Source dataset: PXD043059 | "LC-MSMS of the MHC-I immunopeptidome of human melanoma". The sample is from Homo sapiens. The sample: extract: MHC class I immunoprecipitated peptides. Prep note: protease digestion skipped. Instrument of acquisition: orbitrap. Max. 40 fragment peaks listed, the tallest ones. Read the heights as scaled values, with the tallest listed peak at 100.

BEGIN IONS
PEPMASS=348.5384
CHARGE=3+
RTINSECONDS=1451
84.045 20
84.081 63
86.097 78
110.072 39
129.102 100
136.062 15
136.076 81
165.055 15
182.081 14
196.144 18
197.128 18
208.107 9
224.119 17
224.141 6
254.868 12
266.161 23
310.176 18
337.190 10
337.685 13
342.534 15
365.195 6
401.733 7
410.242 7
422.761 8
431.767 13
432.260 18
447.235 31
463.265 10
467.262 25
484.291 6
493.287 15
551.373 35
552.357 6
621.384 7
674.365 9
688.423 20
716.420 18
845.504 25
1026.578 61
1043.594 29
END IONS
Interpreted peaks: 84.05 Imm-Q-NH3; 84.08 Imm-K-NH3; 86.10 Imm-L/I; 110.07 Imm-H; 136.08 Imm-Y; 182.08 y1; 224.12 y3++; 224.14 b2-H2O; 266.16 int(HK); 310.18 y2; 337.69 y6++; 342.53 parent-H2O+++; 365.20 int(GGIH); 401.73 y7++; 410.24 b4-NH3; 422.76 b8-H2O++; 431.77 b8++; 447.24 y3; 467.26 b5-NH3; 484.29 b5; 674.37 y6; 716.42 b7-H2O; 845.50 b8-NH3; 1043.59 parent
Suggested sequence: QLKGGIHKY
Probability correct: 0.99
Alternatives: none in contention
Chemical formula: C48H78N14O12
Calculated mass: 1042.5924 Da
Mass error: +1.0 ppm
Share of listed intensity explained: 61%
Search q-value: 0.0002
Source protein: Thiosulfate sulfurtransferase/rhodanese-like domain-containing protein 2 (TSTD2, Q5T7W7)
Protein positions: 379-387